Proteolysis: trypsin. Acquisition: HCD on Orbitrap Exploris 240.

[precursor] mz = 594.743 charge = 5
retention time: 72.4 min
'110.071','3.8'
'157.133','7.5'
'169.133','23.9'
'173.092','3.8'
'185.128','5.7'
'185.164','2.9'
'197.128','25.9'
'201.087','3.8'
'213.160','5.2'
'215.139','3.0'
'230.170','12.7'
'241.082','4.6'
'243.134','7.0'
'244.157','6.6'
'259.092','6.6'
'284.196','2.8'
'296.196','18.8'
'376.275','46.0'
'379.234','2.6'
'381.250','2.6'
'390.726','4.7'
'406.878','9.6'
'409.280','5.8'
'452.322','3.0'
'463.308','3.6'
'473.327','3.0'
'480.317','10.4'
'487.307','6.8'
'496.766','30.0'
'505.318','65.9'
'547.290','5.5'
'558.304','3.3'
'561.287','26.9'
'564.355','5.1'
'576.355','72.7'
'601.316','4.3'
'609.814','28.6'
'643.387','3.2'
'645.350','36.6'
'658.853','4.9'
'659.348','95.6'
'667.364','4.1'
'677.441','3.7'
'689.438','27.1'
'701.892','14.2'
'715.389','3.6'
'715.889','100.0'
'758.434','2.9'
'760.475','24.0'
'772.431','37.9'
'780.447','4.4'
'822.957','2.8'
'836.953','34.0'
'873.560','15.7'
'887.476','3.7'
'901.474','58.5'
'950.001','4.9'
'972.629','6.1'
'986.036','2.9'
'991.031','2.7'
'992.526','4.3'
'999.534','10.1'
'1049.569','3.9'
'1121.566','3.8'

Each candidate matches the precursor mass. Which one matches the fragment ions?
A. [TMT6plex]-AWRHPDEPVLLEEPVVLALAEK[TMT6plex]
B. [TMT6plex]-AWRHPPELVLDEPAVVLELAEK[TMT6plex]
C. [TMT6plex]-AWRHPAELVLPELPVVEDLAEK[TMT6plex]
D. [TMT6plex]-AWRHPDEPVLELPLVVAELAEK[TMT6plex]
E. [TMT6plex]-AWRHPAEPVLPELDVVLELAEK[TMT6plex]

A ([TMT6plex]-AWRHPDEPVLLEEPVVLALAEK[TMT6plex]). Ion matches (b and y): 25 for A, 10 for B, 7 for C, 17 for D and 7 for E.

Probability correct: 0.99
Labelled peaks: 376.28 is y1 | 505.32 is y2 | 576.36 is y3 | 689.44 is y4 | 760.48 is y5 | 873.56 is y6 | 972.63 is y7 | 643.39 is b3 | 780.45 is b4 | 390.73 is b4(2+) | 992.53 is b6 | 496.77 is b6(2+) | 1121.57 is b7 | 561.29 is b7(2+) | 609.81 is b8(2+) | 406.88 is b8(3+) | 659.35 is b9(2+) | 715.89 is b10(2+) | 772.43 is b11(2+) | 836.95 is b12(2+) | 558.30 is b12(3+) | 901.47 is b13(2+) | 601.32 is b13(3+) | 950.00 is b14(2+) | 999.53 is b15(2+) | 487.31 is y2-H2O | 244.16 is y2-H2O(2+) | 991.03 is b15-NH3(2+) | 157.13 is int. LA-CO | 169.13 is int. PV-CO | 173.09 is int. AE-CO | 185.13 is int. LA | 185.16 is int. VL-CO | 197.13 is int. PV | 201.09 is int. AE | 213.16 is int. VL | 215.14 is int. LE-CO | 241.08 is int. EE-H2O | 243.13 is int. LE | 259.09 is int. EE | 284.20 is int. VLA | 296.20 is int. PVV | 409.28 is int. PVVL | 480.32 is int. PVVLA | 110.07 is immonium H | 230.17 is cleaved tag